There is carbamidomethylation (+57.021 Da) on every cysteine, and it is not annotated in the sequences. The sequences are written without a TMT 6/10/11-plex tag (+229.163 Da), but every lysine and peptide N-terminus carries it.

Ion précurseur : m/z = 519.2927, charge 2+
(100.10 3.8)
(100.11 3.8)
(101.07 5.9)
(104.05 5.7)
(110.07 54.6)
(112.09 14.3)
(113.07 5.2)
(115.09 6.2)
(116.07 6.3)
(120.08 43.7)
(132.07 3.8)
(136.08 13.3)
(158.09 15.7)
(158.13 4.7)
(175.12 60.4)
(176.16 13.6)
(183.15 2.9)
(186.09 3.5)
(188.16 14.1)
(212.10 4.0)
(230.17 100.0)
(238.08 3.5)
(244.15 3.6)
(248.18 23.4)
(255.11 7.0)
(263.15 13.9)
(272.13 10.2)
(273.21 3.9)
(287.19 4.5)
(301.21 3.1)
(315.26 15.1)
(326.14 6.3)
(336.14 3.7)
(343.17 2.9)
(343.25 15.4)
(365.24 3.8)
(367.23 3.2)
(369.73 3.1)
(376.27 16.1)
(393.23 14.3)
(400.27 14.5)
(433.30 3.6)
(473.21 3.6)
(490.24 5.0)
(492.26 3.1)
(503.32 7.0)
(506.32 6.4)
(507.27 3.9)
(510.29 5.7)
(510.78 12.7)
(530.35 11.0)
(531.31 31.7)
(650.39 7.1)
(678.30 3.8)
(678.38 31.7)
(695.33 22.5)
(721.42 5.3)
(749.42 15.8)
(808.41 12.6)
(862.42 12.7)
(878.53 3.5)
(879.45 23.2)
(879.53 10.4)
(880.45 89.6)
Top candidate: LGMFANR
Estimated confidence: 0.99
Theoretical neutral mass: 1036.5691 Da; Matched intensity: 51%; Backbone bonds with an ion: 6 of 6; Protein: Dystrophin (NEMVEDRAFT_v1g105253, A7S5C8); Organism: Nematostella vectensis; Precursor neutral mass: 1036.571 Da
Fragment matches:
(100.10 3.8) (n/a)
(100.11 3.8) (n/a)
(101.07 5.9) (n/a)
(104.05 5.7) (immonium M)
(110.07 54.6) (n/a)
(112.09 14.3) (immonium R-NH3)
(113.07 5.2) (n/a)
(115.09 6.2) (n/a)
(116.07 6.3) (n/a)
(120.08 43.7) (immonium F)
(132.07 3.8) (n/a)
(136.08 13.3) (n/a)
(158.09 15.7) (y1-NH3)
(158.13 4.7) (n/a)
(175.12 60.4) (y1)
(176.16 13.6) (n/a)
(183.15 2.9) (n/a)
(186.09 3.5) (n/a)
(188.16 14.1) (n/a)
(212.10 4.0) (n/a)
(230.17 100.0) (tag ion)
(238.08 3.5) (n/a)
(244.15 3.6) (n/a)
(248.18 23.4) (n/a)
(255.11 7.0) (n/a)
(263.15 13.9) (n/a)
(272.13 10.2) (y2-NH3)
(273.21 3.9) (n/a)
(287.19 4.5) (n/a)
(301.21 3.1) (n/a)
(315.26 15.1) (a1)
(326.14 6.3) (n/a)
(336.14 3.7) (internal GMF)
(343.17 2.9) (y3-NH3)
(343.25 15.4) (b1)
(365.24 3.8) (n/a)
(367.23 3.2) (n/a)
(369.73 3.1) (n/a)
(376.27 16.1) (n/a)
(393.23 14.3) (n/a)
(400.27 14.5) (b2)
(433.30 3.6) (n/a)
(473.21 3.6) (n/a)
(490.24 5.0) (y4-NH3)
(492.26 3.1) (n/a)
(503.32 7.0) (a3)
(506.32 6.4) (n/a)
(507.27 3.9) (y4)
(510.29 5.7) (precursor-H2O²⁺)
(510.78 12.7) (precursor-NH3²⁺)
(530.35 11.0) (n/a)
(531.31 31.7) (b3)
(650.39 7.1) (a4)
(678.30 3.8) (y6-NH3)
(678.38 31.7) (b4)
(695.33 22.5) (y6)
(721.42 5.3) (a5)
(749.42 15.8) (b5)
(808.41 12.6) (n/a)
(862.42 12.7) (n/a)
(878.53 3.5) (n/a)
(879.45 23.2) (n/a)
(879.53 10.4) (n/a)
(880.45 89.6) (n/a)

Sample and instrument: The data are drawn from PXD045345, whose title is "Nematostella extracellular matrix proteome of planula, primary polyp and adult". Sample: Nematostella vectensis. The sample: material: decellularized mesoglea (extracellular matrix). Proteins were digested with trypsin. Tandem mass spectra were obtained on Q Exactive.